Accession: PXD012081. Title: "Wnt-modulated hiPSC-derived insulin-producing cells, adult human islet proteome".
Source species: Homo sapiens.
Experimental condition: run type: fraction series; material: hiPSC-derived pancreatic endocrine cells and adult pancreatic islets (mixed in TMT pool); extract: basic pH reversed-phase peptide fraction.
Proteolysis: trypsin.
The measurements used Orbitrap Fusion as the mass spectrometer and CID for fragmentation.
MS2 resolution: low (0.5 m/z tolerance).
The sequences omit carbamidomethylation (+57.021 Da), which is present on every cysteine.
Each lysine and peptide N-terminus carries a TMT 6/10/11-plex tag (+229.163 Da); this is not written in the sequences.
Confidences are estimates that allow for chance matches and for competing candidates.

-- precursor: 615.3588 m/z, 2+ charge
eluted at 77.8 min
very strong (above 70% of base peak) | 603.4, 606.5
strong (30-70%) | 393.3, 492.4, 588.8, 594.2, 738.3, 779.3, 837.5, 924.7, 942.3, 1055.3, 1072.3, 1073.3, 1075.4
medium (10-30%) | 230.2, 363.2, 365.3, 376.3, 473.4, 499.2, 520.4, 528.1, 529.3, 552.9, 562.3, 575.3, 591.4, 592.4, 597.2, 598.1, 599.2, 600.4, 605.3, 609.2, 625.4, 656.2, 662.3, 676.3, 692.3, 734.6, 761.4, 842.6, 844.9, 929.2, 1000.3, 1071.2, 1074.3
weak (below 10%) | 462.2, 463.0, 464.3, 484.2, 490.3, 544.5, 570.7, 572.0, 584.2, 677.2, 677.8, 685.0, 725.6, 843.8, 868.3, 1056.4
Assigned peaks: a1 = 365.3, b1 = 393.3, a2 = 464.3, b3 = 605.3, prec-H2O(2+) = 606.5, y5 = 625.4, b4 = 692.3, y6 = 738.3, b5-H2O = 761.4, b5 = 779.3, y7 = 837.5, b6 = 942.3, b7 = 1055.3, b7 M+1 = 1056.4
Ranking:
1. YVLSSYLR, 99%
Mods: only the fixed ones | Precursor error: +1.0 ppm | Matched intensity: 33% | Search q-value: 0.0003 | Residues whose order the peaks leave open: none